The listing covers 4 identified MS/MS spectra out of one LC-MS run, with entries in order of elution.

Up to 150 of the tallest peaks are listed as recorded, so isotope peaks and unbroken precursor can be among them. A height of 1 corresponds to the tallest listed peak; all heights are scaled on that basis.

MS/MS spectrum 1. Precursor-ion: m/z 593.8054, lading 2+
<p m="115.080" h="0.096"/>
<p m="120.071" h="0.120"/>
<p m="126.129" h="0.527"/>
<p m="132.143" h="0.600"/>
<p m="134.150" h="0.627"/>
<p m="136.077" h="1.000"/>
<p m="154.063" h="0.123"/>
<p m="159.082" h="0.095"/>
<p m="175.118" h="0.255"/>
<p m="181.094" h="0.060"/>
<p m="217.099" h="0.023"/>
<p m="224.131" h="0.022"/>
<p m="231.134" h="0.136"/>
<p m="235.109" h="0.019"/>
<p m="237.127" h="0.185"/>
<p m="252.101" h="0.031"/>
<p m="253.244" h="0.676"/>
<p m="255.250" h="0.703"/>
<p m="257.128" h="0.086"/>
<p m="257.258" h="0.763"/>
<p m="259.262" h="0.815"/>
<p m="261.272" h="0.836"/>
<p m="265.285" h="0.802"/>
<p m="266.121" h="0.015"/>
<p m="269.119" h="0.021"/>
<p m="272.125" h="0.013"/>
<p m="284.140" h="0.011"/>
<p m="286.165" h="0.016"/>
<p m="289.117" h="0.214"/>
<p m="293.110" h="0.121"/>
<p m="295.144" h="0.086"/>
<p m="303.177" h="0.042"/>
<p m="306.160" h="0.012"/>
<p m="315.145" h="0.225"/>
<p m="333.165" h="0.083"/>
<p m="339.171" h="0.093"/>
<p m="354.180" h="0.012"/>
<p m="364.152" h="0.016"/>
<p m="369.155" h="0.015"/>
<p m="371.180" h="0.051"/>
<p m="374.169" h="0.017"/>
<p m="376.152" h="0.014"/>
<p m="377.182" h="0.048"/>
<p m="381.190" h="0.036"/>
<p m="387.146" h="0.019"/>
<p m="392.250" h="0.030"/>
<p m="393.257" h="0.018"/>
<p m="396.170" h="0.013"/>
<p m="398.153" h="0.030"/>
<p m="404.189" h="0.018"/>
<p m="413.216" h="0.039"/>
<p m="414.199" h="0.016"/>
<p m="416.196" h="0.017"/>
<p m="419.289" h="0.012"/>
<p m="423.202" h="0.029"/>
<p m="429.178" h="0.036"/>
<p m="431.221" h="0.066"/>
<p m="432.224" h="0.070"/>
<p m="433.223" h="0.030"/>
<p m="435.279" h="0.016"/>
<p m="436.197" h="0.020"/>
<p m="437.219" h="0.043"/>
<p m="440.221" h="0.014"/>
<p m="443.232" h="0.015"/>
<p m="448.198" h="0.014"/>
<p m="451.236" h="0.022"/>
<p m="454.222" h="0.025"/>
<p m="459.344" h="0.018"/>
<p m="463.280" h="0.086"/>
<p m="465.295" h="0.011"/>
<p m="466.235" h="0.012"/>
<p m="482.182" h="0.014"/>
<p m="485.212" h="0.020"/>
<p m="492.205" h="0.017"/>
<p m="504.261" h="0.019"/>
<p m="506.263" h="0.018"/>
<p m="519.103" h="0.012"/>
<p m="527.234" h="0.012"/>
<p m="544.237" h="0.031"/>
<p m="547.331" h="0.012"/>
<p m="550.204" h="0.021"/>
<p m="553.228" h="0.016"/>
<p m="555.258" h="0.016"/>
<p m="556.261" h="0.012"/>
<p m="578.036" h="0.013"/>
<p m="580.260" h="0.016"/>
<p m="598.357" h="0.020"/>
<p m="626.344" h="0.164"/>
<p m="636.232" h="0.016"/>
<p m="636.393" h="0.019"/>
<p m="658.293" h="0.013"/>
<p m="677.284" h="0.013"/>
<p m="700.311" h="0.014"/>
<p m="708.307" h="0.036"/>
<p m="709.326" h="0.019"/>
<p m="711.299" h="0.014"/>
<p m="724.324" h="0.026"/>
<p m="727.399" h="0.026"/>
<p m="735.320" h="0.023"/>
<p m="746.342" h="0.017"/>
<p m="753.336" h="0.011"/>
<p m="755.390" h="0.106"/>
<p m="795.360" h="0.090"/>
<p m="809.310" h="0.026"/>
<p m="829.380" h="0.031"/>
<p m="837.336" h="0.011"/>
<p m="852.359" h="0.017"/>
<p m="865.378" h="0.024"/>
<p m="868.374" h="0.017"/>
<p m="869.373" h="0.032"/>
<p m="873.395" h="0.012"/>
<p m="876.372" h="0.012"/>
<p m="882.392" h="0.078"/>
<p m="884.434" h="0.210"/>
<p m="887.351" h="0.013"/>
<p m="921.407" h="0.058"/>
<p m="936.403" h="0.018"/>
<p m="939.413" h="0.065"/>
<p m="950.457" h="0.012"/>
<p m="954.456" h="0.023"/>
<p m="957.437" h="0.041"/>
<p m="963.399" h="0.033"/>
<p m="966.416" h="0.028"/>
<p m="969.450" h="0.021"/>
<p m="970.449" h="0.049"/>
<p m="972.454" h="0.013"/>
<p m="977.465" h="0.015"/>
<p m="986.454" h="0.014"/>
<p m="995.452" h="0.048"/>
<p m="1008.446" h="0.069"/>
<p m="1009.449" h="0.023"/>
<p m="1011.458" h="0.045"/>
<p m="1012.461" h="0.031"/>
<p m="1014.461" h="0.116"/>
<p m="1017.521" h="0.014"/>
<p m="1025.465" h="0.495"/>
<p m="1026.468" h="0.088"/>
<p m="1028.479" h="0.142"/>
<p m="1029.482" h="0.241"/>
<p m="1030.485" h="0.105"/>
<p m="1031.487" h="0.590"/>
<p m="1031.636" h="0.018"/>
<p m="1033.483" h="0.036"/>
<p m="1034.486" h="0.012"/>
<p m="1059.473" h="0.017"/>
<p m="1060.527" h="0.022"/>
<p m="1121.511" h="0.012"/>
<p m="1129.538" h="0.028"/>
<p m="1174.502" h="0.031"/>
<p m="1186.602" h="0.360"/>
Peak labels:
175.118: y1
303.177: y2
432.224: y3
724.324: y5
795.360: y6
392.250: b1
463.280: b2
626.344: b3
755.390: b4
884.434: b5
544.237: y4-NH3
272.125: y4-H2O 2+
995.452: b6-NH3
435.279: a2
598.357: a3
1186.602: precursor
136.077: imm(Y)
126.129: reporter ion
132.143: reporter ion
134.150: reporter ion
433.223: y3 iso1
Assignment: [+304.2071]-SAYEEQR
Conf.: 99%

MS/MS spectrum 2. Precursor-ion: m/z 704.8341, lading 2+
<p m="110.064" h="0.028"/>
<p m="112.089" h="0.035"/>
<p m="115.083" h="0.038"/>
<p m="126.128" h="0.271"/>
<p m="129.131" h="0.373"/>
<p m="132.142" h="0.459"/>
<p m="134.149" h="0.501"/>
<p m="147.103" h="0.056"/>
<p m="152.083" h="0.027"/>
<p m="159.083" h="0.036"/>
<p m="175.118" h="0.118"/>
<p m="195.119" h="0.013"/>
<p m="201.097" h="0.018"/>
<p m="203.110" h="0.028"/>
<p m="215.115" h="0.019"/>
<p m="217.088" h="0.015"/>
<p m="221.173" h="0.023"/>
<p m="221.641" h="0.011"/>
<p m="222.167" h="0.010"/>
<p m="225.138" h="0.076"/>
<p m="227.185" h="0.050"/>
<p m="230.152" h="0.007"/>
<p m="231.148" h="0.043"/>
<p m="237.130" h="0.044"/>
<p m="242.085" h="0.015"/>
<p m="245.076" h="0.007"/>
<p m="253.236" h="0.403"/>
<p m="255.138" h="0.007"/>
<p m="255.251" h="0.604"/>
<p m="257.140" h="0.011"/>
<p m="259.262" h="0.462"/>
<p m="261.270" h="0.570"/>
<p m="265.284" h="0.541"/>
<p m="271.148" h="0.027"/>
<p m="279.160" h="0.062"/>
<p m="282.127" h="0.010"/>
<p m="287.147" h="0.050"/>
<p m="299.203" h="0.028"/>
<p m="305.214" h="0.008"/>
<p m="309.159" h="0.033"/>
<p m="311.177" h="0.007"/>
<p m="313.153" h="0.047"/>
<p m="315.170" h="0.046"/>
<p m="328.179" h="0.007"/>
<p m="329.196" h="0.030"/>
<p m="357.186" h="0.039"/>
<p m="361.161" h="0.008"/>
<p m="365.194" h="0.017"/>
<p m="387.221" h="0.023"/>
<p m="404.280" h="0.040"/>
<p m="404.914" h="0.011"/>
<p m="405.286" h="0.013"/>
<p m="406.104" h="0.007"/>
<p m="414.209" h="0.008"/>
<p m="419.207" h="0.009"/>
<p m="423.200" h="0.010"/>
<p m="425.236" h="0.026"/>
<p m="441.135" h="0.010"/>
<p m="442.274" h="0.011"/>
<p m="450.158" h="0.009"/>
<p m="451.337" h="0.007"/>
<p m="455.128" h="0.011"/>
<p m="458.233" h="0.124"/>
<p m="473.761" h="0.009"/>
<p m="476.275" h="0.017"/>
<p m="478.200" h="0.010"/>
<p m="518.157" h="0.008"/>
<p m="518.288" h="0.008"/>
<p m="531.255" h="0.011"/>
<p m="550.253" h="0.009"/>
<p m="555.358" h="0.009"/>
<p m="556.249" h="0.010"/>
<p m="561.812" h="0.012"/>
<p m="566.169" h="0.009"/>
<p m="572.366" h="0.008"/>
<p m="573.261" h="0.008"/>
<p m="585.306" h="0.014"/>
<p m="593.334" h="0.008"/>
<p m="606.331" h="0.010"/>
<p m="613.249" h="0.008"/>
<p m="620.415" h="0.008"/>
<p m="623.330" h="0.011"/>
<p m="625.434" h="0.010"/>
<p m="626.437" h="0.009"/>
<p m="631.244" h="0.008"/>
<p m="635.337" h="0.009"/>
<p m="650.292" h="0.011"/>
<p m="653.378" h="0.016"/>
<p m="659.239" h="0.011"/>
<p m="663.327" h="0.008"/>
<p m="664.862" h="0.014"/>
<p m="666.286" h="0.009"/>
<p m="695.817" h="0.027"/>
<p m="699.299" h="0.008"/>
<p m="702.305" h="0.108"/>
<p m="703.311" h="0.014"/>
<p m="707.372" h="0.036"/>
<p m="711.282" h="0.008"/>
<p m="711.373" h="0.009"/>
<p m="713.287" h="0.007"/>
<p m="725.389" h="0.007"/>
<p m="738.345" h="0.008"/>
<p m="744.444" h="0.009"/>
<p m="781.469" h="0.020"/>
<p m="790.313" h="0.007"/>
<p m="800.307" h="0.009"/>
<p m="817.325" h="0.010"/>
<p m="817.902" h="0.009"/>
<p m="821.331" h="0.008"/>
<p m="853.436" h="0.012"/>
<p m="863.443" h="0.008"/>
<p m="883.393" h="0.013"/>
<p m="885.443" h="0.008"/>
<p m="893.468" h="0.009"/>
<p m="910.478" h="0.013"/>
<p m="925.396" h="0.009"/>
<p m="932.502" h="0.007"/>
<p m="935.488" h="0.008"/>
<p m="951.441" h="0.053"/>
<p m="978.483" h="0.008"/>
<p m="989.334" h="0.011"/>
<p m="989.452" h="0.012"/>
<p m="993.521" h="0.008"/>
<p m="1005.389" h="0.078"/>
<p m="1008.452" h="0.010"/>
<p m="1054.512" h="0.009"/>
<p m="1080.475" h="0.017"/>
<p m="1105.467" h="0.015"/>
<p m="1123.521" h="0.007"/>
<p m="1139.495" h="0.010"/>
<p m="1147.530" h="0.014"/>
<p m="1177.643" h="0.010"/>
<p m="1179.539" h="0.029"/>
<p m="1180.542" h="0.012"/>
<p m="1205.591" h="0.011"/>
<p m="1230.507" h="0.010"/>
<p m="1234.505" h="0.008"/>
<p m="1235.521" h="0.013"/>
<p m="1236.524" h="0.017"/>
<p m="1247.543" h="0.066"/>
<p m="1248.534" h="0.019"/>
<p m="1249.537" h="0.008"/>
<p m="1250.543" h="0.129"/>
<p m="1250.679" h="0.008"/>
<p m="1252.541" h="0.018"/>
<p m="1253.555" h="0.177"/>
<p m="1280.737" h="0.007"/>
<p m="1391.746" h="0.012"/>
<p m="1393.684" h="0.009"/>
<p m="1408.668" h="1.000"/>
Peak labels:
175.118: y1
329.196: y3
458.233: y4
573.261: y5
702.305: y6
817.325: y7
1005.389: y9
404.280: b1
707.372: b4
951.441: b6
1080.475: b7
800.307: y7-NH3
695.817: precursor-H2O 2+
1408.668: precursor
305.214: tag ion
126.128: reporter ion
129.131: reporter ion
132.142: reporter ion
134.149: reporter ion
405.286: b1 iso1
703.311: y6 iso1
Assignment: [+304.2071]-VGMDEDEGPR
Conf.: 90%

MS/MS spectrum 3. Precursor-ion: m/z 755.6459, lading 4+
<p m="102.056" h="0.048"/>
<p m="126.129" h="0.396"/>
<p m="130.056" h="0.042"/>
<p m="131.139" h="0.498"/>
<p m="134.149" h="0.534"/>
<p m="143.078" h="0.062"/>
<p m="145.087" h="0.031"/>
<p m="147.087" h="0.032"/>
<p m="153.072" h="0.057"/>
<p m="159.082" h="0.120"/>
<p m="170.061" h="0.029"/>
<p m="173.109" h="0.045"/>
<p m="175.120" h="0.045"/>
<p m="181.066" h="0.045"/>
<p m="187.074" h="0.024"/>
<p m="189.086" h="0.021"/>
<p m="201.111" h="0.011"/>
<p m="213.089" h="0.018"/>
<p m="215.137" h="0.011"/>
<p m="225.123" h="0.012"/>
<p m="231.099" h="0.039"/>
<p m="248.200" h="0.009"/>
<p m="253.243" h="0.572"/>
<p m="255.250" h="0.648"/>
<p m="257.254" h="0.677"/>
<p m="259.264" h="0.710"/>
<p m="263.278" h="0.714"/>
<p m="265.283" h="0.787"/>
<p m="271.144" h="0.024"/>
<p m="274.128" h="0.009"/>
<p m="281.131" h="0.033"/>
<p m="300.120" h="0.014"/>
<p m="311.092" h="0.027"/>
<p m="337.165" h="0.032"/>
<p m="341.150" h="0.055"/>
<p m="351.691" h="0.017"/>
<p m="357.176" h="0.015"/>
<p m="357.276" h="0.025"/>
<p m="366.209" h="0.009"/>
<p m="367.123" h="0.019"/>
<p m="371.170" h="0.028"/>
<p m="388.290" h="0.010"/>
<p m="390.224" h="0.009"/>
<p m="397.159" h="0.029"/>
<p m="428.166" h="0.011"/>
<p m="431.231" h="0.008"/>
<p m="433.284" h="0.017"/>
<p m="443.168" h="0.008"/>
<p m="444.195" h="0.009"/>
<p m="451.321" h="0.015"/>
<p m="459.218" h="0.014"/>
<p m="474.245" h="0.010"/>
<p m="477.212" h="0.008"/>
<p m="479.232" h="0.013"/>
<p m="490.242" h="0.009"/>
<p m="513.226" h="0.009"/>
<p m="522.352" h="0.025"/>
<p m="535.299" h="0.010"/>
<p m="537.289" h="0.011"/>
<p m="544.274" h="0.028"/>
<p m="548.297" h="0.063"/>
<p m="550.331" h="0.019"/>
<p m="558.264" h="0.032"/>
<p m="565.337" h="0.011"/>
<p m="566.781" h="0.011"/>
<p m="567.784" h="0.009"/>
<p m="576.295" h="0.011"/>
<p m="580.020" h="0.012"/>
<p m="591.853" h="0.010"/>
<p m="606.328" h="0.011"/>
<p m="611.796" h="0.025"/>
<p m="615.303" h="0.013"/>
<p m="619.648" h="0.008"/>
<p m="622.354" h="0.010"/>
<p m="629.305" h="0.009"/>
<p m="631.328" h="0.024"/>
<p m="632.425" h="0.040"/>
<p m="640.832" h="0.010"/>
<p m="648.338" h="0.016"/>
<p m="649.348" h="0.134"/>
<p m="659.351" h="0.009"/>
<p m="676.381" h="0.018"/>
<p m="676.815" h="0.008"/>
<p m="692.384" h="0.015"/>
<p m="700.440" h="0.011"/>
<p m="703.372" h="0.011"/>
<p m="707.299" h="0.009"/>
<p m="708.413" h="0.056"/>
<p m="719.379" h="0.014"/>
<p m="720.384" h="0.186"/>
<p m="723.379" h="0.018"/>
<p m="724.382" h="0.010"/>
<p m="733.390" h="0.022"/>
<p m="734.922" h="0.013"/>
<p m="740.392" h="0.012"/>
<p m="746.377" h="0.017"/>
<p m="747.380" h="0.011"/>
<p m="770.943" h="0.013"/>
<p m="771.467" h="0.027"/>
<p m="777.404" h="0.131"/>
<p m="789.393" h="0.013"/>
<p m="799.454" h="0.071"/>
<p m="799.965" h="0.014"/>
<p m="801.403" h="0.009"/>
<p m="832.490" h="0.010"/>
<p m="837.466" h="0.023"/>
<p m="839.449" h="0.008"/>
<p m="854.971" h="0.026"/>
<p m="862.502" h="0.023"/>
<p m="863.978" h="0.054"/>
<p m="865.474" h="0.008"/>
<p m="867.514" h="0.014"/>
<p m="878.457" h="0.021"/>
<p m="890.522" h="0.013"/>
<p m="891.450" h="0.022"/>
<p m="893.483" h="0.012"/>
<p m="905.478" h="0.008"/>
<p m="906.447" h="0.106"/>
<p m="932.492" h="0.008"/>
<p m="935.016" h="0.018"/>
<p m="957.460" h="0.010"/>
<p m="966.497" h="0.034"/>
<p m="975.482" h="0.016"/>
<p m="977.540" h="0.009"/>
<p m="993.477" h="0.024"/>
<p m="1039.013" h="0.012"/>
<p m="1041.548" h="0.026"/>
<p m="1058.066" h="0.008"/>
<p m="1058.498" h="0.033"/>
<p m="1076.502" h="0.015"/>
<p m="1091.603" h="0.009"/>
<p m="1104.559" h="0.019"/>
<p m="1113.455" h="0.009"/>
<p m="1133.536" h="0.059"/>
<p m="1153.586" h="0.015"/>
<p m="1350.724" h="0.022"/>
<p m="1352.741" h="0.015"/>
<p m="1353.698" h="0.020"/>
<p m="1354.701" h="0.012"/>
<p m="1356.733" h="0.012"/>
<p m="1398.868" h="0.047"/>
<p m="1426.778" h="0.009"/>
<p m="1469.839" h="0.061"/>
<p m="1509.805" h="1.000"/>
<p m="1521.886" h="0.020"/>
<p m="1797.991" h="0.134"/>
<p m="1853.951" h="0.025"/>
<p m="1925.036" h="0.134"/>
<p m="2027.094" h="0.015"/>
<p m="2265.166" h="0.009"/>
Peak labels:
451.321: y1
522.352: y2
708.413: y4
837.466: y5
966.497: y6
1469.839: y8
770.943: y9 2+
799.454: y10 2+
863.978: y11 2+
1797.991: y12
935.016: y13 2+
2027.094: y15
676.381: y15 3+
548.297: b3
649.348: b4
720.384: b5
777.404: b6
906.447: b7
993.477: b8
854.971: y11-H2O 2+
631.328: b4-H2O
975.482: b8-H2O
1076.502: b9-H2O
1133.536: b10-H2O
692.384: a5
878.457: a7
102.056: imm(E)
126.129: reporter ion
131.139: reporter ion
134.149: reporter ion
Assignment: [+304.2071]-AGDTAGESTGAAEGAAK[+304.2071]EEGEAK[+304.2071]
Conf.: 99%

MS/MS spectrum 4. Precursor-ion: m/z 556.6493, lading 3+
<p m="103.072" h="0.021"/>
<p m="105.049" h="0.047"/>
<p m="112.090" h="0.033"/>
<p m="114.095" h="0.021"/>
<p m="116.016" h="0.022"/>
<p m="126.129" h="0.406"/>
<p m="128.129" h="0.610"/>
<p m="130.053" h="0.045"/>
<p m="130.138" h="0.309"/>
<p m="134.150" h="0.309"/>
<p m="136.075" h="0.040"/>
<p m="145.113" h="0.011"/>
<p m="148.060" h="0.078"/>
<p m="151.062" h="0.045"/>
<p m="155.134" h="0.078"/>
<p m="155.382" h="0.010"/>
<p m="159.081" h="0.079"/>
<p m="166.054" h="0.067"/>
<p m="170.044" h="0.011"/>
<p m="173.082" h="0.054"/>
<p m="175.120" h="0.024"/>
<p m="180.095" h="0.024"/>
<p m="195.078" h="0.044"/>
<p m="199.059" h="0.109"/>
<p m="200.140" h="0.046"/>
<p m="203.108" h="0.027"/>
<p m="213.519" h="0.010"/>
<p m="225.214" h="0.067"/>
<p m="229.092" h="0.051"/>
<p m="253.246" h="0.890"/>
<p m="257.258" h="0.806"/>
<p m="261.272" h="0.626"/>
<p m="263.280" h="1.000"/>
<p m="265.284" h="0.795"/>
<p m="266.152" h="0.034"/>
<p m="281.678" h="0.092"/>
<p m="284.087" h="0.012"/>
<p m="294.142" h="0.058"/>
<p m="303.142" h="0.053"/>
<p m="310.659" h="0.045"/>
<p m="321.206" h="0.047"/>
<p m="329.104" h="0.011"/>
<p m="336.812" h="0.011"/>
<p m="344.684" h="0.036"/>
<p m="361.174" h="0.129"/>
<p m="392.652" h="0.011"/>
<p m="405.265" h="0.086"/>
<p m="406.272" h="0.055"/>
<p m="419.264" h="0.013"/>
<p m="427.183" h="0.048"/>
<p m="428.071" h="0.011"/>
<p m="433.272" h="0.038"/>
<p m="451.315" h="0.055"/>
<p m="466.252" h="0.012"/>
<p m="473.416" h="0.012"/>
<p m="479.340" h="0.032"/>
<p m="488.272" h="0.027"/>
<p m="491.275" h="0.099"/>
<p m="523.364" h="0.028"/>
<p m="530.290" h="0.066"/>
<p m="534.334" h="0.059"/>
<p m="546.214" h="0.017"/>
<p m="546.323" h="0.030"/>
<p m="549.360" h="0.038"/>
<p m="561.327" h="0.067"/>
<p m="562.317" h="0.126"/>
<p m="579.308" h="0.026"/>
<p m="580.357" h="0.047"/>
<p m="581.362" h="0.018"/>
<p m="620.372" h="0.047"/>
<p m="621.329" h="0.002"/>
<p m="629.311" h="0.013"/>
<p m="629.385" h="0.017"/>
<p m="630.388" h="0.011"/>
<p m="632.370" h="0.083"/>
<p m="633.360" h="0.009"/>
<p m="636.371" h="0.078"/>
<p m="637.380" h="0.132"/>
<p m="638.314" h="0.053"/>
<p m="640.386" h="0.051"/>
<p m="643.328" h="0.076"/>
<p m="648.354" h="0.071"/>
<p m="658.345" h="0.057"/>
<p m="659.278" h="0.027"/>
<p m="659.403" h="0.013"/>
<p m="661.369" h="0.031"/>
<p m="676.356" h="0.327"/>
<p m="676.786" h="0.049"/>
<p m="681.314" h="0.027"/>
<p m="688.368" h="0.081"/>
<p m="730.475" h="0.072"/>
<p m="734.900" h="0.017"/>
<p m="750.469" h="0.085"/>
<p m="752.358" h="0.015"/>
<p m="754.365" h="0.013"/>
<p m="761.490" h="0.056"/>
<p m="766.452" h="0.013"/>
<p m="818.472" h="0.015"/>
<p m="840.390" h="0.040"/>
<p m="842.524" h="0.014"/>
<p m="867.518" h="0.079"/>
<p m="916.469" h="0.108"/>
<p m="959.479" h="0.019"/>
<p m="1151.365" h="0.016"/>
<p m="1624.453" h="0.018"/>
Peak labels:
451.315: y1
580.357: y2
637.380: y3
750.469: y4
433.272: b1
562.317: b2
676.356: b3
281.678: y2-H2O 2+
658.345: b3-H2O
648.354: a3
126.129: reporter ion
128.129: reporter ion
130.138: reporter ion
134.150: reporter ion
581.362: y2 iso1
Assignment: [+304.2071]-QENIELGEK[+304.2071]
Conf.: 90%

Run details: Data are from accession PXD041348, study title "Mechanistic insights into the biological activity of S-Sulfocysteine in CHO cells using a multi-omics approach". The sample comes from Cricetulus griseus. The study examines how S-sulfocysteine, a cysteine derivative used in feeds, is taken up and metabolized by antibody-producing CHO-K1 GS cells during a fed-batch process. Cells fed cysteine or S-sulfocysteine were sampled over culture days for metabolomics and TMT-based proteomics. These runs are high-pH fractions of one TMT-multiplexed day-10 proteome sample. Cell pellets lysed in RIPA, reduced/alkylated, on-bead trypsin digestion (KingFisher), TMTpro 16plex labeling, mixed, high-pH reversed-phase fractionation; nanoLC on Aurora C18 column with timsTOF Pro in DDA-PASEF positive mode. Sample details: run type: fraction series; strain: CHO-K1 GS; material: cells; extract: tryptic peptides, high pH reversed-phase fraction; fraction: fraction 1. The protease used was trypsin. The measurements were made on timsTOF Pro.